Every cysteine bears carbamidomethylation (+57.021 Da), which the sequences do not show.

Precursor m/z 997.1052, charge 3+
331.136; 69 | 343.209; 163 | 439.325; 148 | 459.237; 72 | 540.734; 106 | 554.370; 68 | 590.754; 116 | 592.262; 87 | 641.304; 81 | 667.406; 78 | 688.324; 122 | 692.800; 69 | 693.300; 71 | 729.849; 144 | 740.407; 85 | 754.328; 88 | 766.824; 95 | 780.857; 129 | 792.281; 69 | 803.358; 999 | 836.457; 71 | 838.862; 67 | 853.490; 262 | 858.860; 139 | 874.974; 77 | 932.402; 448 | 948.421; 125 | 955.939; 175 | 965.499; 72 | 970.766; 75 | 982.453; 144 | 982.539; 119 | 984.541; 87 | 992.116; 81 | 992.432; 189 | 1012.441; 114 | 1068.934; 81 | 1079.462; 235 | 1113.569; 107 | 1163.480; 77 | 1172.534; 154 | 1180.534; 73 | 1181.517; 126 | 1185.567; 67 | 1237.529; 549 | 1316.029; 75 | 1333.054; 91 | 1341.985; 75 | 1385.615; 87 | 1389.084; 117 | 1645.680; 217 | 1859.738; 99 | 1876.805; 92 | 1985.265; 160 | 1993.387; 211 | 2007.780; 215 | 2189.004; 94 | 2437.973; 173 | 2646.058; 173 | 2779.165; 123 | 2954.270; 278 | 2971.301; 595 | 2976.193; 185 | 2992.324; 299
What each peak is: 343.21 (y3+), 439.33 (b4+), 590.75 (y10++), 667.41 (b6+), 688.32 (y6+), 692.80 (y12++), 693.30 (y12++ iso1), 803.36 (y7+), 836.46 (b7-NH3+), 853.49 (b7+), 858.86 (y15++), 932.40 (y8+), 965.50 (b8-NH3+), 982.54 (b8+), 1068.93 (y18++), 1079.46 (y9+), 1113.57 (b9+), 1163.48 (y10-NH3+), 1180.53 (y10+), 1237.53 (y11+), 1389.08 (y23++), 1645.68 (y14+), 1859.74 (y16-NH3+), 2007.78 (y17+), 2646.06 (y22-H2O+)
Best hit: VIILNNWEMCANM[Oxidation]FGTFEDTEDPAR (confident, 99%)
Modified residues: oxidation on M13
Chemical formula: C129H193N33O43S3
Mass error: -5.2 ppm
Matched intensity: 49%
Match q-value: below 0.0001
Order not fixed by the main ion series: V1-I2, N12-M13, T20-D22, P23-R25

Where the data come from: The protease here was trypsin. Instrument | timsTOF Pro.